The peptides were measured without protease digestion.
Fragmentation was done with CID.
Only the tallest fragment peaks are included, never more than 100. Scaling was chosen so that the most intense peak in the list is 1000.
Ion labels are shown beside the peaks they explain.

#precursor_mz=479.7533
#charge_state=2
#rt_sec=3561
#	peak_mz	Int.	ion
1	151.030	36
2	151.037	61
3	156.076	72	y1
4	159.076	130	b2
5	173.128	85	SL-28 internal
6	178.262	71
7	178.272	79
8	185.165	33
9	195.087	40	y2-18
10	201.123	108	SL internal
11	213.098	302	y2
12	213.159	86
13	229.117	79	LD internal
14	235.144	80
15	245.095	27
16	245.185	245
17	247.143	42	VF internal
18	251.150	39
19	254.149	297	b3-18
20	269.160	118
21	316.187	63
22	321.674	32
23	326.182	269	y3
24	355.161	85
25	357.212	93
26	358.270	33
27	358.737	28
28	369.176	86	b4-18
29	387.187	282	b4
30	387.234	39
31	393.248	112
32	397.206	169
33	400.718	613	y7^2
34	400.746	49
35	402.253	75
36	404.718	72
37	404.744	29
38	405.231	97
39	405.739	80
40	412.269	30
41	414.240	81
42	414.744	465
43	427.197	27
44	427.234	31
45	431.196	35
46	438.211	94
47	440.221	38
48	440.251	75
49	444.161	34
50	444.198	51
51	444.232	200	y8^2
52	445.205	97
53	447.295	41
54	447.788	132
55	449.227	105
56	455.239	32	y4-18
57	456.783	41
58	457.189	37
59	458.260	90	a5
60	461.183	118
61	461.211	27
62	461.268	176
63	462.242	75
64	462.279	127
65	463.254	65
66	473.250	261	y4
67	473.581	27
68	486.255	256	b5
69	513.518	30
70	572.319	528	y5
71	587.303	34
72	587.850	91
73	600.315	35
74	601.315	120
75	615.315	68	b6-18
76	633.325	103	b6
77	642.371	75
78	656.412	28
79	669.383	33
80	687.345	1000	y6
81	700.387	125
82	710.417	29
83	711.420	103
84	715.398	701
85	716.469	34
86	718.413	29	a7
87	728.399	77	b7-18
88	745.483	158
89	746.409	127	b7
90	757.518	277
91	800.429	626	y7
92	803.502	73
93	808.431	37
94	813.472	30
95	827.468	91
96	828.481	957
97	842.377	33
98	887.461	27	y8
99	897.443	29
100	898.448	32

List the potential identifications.
ASLDVFLGH
Reliability: secure, 99%
Not ruled out: none found